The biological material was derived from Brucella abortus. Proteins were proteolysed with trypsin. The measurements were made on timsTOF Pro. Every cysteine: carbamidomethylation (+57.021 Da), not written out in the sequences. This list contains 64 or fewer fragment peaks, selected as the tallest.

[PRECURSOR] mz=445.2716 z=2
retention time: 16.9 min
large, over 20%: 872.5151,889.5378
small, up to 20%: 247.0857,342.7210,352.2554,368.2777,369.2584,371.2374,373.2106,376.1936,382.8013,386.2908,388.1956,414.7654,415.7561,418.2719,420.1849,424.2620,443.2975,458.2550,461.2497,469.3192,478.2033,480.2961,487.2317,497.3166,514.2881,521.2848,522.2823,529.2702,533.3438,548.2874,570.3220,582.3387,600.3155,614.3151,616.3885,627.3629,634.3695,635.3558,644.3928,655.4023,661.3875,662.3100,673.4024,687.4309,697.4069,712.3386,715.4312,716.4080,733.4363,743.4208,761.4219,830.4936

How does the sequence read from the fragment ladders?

The 2+ precursor at m/z 445.2716 corresponds to a neutral mass of 888.529 Da.

y series read C-terminus first; origin at water plus a proton (19.018):
y(n) 521.2848: +502.2670 = a stretch that the mass alone does not identify
y(n) 634.3695: +113.0847 = L/I
y(n) 733.4363: +99.0668 = V
End of the y ladder to MH+: 156.10 = R

b ions read from the N-terminal end; the starting point is a proton (1.007):
b(n) 369.2584: +368.2511 = a stretch that the mass alone does not identify
b(n) 497.3166: +128.0582 = Q
b(n) 644.3928: +147.0762 = F
b(n) 715.4312: +71.0384 = A
Whole peptide (MH+, less water) minus the last b ion: 156.09 = R

This spectrum was matched to RVIQFAR, which has a computed mass of 888.529 Da. Caveat: nothing in these steps tells L from I.

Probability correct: 0.99
Annotation: 369.2584 [b3], 376.1936 [y3-17], 480.2961 [b4-17], 497.3166 [b4], 521.2848 [y4], 627.3629 [b5-17], 634.3695 [y5], 644.3928 [b5], 687.4309 [a6], 697.4069 [b6-18], 715.4312 [b6], 716.4080 [y6-17], 733.4363 [y6], 889.5378 [parent]